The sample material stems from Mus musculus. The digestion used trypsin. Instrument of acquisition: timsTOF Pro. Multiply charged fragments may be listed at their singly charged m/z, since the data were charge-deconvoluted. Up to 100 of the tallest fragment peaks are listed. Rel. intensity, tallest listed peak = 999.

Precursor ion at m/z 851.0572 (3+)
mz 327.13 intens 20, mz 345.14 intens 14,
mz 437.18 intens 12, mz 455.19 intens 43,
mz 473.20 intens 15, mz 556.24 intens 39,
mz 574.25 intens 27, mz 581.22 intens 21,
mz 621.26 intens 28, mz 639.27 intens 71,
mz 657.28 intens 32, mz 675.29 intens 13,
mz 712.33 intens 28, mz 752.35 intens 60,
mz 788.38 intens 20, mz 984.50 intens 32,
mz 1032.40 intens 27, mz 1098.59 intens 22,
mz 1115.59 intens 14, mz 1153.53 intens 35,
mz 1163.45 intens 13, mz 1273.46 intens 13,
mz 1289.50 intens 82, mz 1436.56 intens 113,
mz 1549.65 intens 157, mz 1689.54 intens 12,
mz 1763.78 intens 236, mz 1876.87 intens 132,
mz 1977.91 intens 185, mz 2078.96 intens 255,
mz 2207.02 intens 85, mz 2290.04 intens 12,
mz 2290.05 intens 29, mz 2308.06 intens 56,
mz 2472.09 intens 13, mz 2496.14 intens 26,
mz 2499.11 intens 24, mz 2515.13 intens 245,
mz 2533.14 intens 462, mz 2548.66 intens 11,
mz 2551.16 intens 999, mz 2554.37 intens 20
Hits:
* ENTQTTIK[+86.0368]LFQEC[+57.0215]C[+57.0215]PHSTDR	fairly high, 90%
PTMs: hydroxyisobutyrylation on K8, carbamidomethylation on C13 and carbamidomethylation on C14
Elemental formula: C105H167N31O39S2
Theoretical neutral mass: 2550.1479 Da
Precursor mass error: +0.7 ppm
Matched intensity: 71%
Backbone bonds with an ion: 12 of 19
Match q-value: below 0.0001
From protein: Heterogeneous nuclear ribonucleoprotein K (Hnrnpk, P61979)
Protein positions: 172-191
Residues the ladder does not order: E1-N2, P15-R20
Ions assigned: b3-H2O 327.13 | b3 345.14 | b4-H2O 455.19 | b4 473.20 | b5-H2O 556.24 | b5 574.25 | y9²⁺ 581.22 | b6-H2O 657.28 | b6 675.29 | y6 712.33 | b7 788.38 | b8-H2O 984.50 | y8 1032.40 | b9 1115.59 | y10 1289.50 | y11 1436.56 | y12 1549.65 | y13 1763.78 | y14 1876.87 | y15 1977.91 | y16 2078.96 | y17 2207.02 | y18-H2O 2290.05 | y18 2308.06 | parent 2551.16